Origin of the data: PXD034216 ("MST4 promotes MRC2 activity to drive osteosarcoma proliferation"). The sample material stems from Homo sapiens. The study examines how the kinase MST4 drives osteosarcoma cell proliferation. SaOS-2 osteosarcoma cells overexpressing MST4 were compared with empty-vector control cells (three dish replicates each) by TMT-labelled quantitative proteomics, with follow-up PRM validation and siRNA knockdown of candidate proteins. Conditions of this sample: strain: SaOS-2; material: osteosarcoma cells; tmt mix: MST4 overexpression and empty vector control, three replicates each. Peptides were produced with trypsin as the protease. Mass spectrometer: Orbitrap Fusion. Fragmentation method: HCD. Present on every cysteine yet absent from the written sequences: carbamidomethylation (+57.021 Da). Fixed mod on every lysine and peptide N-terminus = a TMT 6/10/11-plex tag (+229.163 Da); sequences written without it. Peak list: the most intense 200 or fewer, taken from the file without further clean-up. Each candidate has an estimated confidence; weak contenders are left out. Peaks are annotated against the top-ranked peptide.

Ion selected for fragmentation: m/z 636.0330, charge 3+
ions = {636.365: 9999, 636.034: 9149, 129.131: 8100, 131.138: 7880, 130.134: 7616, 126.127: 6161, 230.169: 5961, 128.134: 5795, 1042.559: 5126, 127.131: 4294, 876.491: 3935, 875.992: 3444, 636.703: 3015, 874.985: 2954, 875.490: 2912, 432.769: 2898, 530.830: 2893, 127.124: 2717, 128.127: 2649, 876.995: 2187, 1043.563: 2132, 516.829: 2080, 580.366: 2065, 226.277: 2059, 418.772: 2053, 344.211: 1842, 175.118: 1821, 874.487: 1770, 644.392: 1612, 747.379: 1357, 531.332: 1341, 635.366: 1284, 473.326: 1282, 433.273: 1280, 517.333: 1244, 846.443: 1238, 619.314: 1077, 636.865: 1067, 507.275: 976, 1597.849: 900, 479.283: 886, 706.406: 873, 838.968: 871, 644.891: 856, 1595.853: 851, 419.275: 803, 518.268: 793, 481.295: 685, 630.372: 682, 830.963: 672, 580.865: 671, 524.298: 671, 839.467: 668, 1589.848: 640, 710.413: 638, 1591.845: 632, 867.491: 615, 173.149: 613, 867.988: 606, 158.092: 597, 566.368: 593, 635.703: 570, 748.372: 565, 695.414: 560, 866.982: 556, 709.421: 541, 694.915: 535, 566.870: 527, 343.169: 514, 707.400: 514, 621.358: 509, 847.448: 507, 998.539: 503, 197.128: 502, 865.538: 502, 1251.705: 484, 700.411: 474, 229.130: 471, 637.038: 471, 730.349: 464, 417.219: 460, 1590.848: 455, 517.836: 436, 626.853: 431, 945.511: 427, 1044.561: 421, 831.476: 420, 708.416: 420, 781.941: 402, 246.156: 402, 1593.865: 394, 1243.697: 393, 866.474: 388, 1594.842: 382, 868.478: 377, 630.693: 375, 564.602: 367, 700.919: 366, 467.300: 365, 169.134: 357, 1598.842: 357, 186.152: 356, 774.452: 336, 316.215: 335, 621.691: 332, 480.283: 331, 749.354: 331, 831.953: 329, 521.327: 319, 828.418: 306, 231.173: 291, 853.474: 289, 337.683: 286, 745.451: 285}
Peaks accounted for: y1 +R at 175.118, y2 +A at 246.156, y4 +GN at 417.219, y5 +T at 518.268, y6 +T at 619.314, y7 +Q at 747.379, y8 +V at 846.443, y9 +V at 945.511, y10 +P at 1042.559, y11²⁺ +K at 700.411, y12²⁺ +Y at 781.941, b1 +N at 344.211, b2 +Y at 507.275, b3²⁺ +K at 432.769, b4²⁺ +P at 481.295, b5²⁺ +V at 530.830, b6²⁺ +V at 580.366, b7²⁺ +Q at 644.392, b8²⁺ +T at 694.915, b11²⁺ +TGN at 830.963, y1-NH3 at 158.092, y2-NH3 at 229.130, y3-NH3 at 343.169, y7-NH3 at 730.349, a1 at 316.215, a2 at 479.283, parent³⁺ at 636.034, int. PV-CO at 169.134, int. PV at 197.128, int. YK at 521.327, intact tag at 230.169, reporter at 126.127, reporter at 127.124, reporter at 127.131, reporter at 128.127, reporter at 128.134, reporter at 129.131, reporter at 130.134, reporter at 131.138, intact tag iso1 at 231.173, b3²⁺ iso1 at 433.273, a2 iso1 at 480.283, b5²⁺ iso1 at 531.332, b6²⁺ iso1 at 580.865, parent³⁺ iso1 at 636.365, parent³⁺ iso2 at 636.703, parent³⁺ iso3 at 637.038, b7²⁺ iso1 at 644.891, b8²⁺ iso1 at 695.414, y11²⁺ iso1 at 700.919, y8 iso1 at 847.448, y10 iso1 at 1043.563, y10 iso2 at 1044.561
Possible sequences:
- NYKPVVQTTGNAR [99%]
Calculated mass: 1905.0838 Da | Precursor error: -3.5 ppm | Explained intensity: 69% | Bond coverage: 11 of 12 | From protein: Neutral cholesterol ester hydrolase 1 (NCEH1, Q6PIU2) | Organism: Homo sapiens | Residues whose order the peaks leave open: G10-N11